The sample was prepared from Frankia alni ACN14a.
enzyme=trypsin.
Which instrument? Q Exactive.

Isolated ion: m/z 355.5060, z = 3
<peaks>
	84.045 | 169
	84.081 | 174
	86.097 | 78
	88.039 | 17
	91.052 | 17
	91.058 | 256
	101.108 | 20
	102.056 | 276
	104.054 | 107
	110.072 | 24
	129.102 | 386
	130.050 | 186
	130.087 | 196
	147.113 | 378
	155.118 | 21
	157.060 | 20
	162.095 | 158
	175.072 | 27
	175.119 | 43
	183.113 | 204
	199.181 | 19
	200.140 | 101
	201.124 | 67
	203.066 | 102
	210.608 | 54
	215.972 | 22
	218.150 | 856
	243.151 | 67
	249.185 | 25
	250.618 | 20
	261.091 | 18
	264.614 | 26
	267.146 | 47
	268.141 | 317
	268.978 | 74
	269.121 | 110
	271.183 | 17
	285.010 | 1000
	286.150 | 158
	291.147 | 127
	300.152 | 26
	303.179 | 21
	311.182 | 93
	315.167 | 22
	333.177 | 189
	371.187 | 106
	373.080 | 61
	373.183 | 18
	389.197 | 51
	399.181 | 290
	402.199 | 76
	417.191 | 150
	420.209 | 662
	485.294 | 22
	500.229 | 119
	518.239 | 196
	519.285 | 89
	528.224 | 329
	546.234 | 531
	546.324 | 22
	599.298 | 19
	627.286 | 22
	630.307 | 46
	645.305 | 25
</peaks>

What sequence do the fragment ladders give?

Precursor (3+) at m/z 355.5060: neutral mass 1063.496 Da.

Reading the y ions from the C-terminus, with water plus a proton (19.018) as the start:
y1 147.113: +128.095 = K
y2 218.150: +71.037 = A
y3 333.177: +115.027 = D
y4 420.209: +87.032 = S
From: last y ion; to: whole peptide (MH+); difference: 644.29 = a stretch of undetermined residues

b ladder, read from the N-terminal end, beginning with a proton (1.007):
b2 286.150: +285.143 = a gap that could be E + R, or V + W
b3 417.191: +131.041 = M
b4 546.234: +129.043 = E
b5 645.305: +99.071 = V

What the steps support is <gap 285.143>MEVSDAK; they leave the rest open.

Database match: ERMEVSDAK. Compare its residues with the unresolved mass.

Gap 285.143 -> ER (285.144)
The peptide's calculated mass is 1063.497 Da.

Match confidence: near certain, 99%
Fragment ions: 147.113 is y1 | 218.150 is y2 | 333.177 is y3 | 420.209 is y4 | 210.608 is y4^2 | 286.150 is b2 | 417.191 is b3 | 546.234 is b4 | 645.305 is b5 | 129.102 is y1-H2O | 130.087 is y1-NH3 | 200.140 is y2-H2O | 201.124 is y2-NH3 | 315.167 is y3-H2O | 402.199 is y4-H2O | 630.307 is y6-H2O | 268.141 is b2-H2O | 269.121 is b2-NH3 | 399.181 is b3-H2O | 528.224 is b4-H2O | 264.614 is b4-H2O^2 | 627.286 is b5-H2O | 102.056 is a1 | 389.197 is a3 | 518.239 is a4 | 175.072 is int SD-CO | 203.066 is int SD | 261.091 is int ME | 84.045 is immonium E-H2O | 84.081 is immonium K-NH3 | 88.039 is immonium D | 101.108 is immonium K | 104.054 is immonium M